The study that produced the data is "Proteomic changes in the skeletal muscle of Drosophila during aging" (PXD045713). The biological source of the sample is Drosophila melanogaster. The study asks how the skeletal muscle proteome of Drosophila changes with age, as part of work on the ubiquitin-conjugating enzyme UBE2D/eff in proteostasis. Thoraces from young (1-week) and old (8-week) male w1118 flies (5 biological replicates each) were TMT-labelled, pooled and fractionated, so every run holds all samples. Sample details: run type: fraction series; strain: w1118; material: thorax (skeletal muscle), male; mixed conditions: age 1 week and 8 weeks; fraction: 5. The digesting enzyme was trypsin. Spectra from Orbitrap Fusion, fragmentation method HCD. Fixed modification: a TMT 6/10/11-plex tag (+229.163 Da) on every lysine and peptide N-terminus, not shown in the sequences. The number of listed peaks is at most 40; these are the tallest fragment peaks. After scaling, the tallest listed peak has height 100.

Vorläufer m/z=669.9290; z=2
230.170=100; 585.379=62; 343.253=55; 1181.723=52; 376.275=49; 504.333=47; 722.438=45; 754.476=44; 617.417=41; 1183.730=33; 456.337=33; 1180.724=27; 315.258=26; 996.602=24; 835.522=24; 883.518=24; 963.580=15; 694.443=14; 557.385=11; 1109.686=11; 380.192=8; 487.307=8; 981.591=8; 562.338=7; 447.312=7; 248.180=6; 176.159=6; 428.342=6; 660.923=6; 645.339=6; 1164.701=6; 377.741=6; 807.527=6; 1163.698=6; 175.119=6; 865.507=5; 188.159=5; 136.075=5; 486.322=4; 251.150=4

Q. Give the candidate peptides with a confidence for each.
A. LLEHLQK
Match confidence: 99%

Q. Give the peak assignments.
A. y1 = 376.275, y2 = 504.333, y3 = 617.417, y4 = 754.476, y4(2+) = 377.741, y5 = 883.518, y6 = 996.602, b1 = 343.253, b2 = 456.337, b3 = 585.379, b4 = 722.438, b5 = 835.522, b6 = 963.580, y2-18 = 486.322, y2-17 = 487.307, y5-18 = 865.507, a1 = 315.258, a2 = 428.342, a3 = 557.385, a4 = 694.443, a5 = 807.527, p-18(2+) = 660.923, internal HL = 251.150, internal LEH = 380.192, cleaved tag = 230.170

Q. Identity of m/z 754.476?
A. That peak, m/z 754.476, is y4: the last 4 residues (HLQK), charge 1+.

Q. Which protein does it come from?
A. LD12396p (CG5515, Q95RT3), residues 88 to 94; it is shared, with other genes numbering 1.